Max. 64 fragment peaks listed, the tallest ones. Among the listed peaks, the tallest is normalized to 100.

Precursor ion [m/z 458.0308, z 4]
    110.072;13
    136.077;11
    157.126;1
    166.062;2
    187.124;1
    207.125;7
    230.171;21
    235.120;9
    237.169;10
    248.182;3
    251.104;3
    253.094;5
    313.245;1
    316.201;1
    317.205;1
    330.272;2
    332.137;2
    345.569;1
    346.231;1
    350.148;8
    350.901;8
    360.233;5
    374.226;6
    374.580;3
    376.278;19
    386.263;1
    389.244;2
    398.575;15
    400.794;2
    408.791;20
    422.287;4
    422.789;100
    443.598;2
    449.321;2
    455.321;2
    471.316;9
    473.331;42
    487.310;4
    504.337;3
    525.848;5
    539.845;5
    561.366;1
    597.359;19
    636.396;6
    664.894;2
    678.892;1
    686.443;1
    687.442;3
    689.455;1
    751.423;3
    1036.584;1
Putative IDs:
* [TMT6plex]-GSLK[TMT6plex]PHDYPK[TMT6plex] (0.99)
PTMs: a TMT 6/10/11-plex tag on the N-terminus, a TMT 6/10/11-plex tag on K4 and a TMT 6/10/11-plex tag on K10
Chemical formula: C76[13C]12H140N17[15N]3O21
Calculated mass: 1828.0816 Da
Mass error: +6.8 ppm
Bond coverage: 8 of 9
Source protein: Phytanoyl-CoA dioxygenase, peroxisomal (PHYH, O14832)
Position in protein: 215-224
Taxon: Homo sapiens
Neutral mass: 1828.094 Da
Residues the ladder does not order: G1-S2
Fragment ions:
110.072	Imm-H
136.077	Imm-Y
207.125	internal PH-CO
230.171	cleaved tag
235.120	internal PH
237.169	y2^2
253.094	internal HD
346.231	a2
350.148	internal PHD
360.233	b6^3
374.226	b2
376.278	y1
398.575	b7^3
422.789	b4^2
455.321	y2-H2O
471.316	b5^2
473.331	y2
487.310	b3
539.845	b6^2
597.359	b7^2
636.396	y3
678.892	b8^2
751.423	y4

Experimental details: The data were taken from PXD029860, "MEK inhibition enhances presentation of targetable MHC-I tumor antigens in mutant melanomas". The material is from Homo sapiens. Conditions of this sample: strain: SK-MEL-28; material: melanoma cells. Digestion was done with trypsin. These are HCD spectra acquired on Orbitrap Exploris 480.